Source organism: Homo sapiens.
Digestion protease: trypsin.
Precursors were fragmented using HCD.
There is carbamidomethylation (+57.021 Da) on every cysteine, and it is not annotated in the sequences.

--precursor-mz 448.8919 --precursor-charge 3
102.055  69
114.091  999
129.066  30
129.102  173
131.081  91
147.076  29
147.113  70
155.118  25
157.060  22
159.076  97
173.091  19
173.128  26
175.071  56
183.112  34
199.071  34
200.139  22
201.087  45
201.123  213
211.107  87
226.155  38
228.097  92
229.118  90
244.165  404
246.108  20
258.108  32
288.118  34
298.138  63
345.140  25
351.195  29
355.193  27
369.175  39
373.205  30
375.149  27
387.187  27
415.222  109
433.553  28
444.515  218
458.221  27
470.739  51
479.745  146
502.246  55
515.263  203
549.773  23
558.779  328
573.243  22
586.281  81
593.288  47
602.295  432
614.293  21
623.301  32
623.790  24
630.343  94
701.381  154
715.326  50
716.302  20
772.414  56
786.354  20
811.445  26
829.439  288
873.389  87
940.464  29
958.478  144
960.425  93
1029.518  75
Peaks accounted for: 147.113 = y1 +K, 244.165 = y2 +P, 373.205 = y3 +E, 502.246 = y4 +E, 630.343 = y5 +K, 701.381 = y6 +A, 351.195 = y6(2+), 772.414 = y7 +A, 829.439 = y8 +G, 415.222 = y8(2+), 958.478 = y9 +E, 479.745 = y9(2+), 1029.518 = y10 +A, 515.263 = y10(2+), 558.779 = y11(2+) +S, 602.295 = y12(2+) +S, 229.118 = b2 +[Acetyl]-VS, 387.187 = b4 +SA, 715.326 = b8, 129.102 = y1-18, 226.155 = y2-18, 355.193 = y3-18, 940.464 = y9-18, 470.739 = y9-18(2+), 549.773 = y11-18(2+), 593.288 = y12-18(2+), 211.107 = b2-18, 298.138 = b3-18, 369.175 = b4-18, 114.091 = a1, 201.123 = a2, 129.066 = int GA, 131.081 = int SA-28, 147.076 = int SS-28, 157.060 = int SS-18, 159.076 = int SA, 173.091 = int AE-28, 175.071 = int SS, 200.139 = int AK, 201.087 = int AE, 228.097 = int SSA-18, 246.108 = int SSA, 258.108 = int AEG, 288.118 = int SAE, 345.140 = int SAEG, 375.149 = int SSAE, 458.221 = int AKEE, 102.055 = immonium E
ID: [Acetyl]-VSSAEGAAKEEPK - 0.99
Chemical formula: C56H93N15O23; Bond coverage: 12 of 12; Protein: Non-histone chromosomal protein HMG-14 (HMGN1, P05114); Neutral mass: 1343.654 Da; Residues the ladder does not order: none